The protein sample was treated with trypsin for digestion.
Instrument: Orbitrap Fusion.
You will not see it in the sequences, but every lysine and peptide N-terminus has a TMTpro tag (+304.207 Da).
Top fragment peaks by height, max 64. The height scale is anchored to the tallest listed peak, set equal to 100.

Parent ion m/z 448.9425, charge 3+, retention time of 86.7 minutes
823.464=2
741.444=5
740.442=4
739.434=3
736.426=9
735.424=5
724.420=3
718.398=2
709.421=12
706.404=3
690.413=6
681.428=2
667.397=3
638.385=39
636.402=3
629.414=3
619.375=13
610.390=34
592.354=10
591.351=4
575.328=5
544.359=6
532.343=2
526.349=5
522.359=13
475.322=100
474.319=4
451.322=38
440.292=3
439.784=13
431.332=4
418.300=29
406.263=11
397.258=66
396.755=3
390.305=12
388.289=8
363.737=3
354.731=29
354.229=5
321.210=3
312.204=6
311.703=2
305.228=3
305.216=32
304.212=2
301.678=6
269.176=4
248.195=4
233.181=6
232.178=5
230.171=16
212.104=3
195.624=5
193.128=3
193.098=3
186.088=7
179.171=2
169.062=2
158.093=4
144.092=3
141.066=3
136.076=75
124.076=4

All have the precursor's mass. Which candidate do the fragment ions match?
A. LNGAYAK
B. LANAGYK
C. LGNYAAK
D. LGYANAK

Choose D, LGYANAK. Matched ions (b and y): 5 for A, 2 for B, 5 for C and 8 for D.

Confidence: almost certain
Peak annotations: 451.32 y(1); 522.36 y(2); 636.40 y(3); 418.30 b(1); 475.32 b(2); 638.39 b(3); 709.42 b(4); 823.46 b(5); 619.38 y(3)-NH3; 690.41 y(4)-NH3; 390.31 a(1); 610.39 a(3); 681.43 a(4); 158.09 internal AN-CO; 186.09 internal AN; 136.08 Y immonium; 305.22 whole tag